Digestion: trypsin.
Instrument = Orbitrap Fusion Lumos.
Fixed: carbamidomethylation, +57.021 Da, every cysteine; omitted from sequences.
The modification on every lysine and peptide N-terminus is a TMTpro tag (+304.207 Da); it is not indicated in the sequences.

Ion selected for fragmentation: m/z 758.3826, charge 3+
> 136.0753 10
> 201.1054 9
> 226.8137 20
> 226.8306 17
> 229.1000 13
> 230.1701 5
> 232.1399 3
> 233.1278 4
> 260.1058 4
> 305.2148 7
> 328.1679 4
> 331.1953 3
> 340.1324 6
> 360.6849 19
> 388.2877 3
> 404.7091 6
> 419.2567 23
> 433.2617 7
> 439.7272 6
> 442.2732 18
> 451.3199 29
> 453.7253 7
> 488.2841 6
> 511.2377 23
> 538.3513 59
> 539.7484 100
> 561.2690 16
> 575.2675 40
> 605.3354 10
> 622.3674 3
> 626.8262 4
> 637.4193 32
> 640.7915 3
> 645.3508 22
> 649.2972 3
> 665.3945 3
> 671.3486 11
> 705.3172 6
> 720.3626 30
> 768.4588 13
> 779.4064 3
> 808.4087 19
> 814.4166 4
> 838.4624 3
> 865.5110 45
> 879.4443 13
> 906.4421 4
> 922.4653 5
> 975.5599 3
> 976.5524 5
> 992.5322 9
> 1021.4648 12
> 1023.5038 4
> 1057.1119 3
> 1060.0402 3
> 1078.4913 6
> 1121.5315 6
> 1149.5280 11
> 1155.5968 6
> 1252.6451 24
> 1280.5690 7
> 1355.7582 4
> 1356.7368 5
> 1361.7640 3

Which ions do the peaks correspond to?
451.3199  y1 +K
538.3513  y2 +S
637.4193  y3 +V
768.4588  y4 +M
865.5110  y5 +P
433.2617  y5++
442.2732  b1 +H
605.3354  b2 +Y
720.3626  b3 +D
360.6849  b3++
906.4421  b4 +W
453.7253  b4++
1021.4648  b5 +N[+0.9840]
511.2377  b5++
1078.4913  b6 +G
539.7484  b6++
1149.5280  b7 +A
575.2675  b7++
1280.5690  b8 +M
640.7915  b8++
975.5599  y6-H2O
976.5524  y6-NH3
488.2841  y6-H2O++
1121.5315  a7
201.1054  internal-PM-CO
229.1000  internal-PM
260.1058  internal-MQ
328.1679  internal-PMV
136.0753  Imm-Y
305.2148  cleaved tag

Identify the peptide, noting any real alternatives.
HYDWN[+0.9840]GAMQPMVSK [99%]